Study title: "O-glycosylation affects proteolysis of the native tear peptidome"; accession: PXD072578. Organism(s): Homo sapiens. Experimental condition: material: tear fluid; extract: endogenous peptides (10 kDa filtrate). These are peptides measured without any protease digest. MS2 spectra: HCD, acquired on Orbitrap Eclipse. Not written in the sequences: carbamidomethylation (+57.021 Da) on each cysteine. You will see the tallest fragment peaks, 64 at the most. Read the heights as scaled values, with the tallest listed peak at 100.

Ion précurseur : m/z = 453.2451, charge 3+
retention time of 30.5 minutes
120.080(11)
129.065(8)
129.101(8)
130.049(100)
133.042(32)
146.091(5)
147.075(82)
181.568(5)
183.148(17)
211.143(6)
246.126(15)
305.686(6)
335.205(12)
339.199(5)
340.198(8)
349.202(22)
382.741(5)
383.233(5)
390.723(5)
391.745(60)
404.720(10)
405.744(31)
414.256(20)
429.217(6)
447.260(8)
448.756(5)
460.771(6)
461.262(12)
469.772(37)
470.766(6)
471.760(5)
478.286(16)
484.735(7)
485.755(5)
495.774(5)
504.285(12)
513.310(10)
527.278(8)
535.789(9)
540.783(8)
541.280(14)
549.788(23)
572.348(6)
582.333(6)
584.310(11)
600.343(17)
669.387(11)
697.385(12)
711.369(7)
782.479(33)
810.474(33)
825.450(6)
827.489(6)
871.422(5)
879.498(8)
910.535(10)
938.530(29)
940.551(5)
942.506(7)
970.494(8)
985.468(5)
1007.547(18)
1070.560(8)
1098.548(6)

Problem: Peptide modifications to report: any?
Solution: None.

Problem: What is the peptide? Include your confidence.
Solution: IKRDSPIQCIQ
Certainty: confident, 99%

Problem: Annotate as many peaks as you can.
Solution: {"147.075": "y1+", "513.310": "b4+", "600.343": "b5+", "349.202": "b6++", "810.474": "b7+", "405.744": "b7++", "938.530": "b8+", "469.772": "b8++", "549.788": "b9++", "129.065": "y1-H2O+", "130.049": "y1-NH3+", "582.333": "b5-H2O+", "340.198": "b6-H2O++", "460.771": "b8-H2O++", "461.262": "b8-NH3++", "540.783": "b9-H2O++", "541.280": "b9-NH3++", "572.348": "a5+", "782.479": "a7+", "910.535": "a8+", "183.148": "int. PI-CO", "211.143": "int. PI", "339.199": "int. PIQ", "133.042": "imm. C(cam)"}

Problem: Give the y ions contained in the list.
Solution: y1.

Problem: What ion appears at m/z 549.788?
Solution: What appears at m/z 549.788 is b9++, namely the first 9 residues (IKRDSPIQC), charge 2+.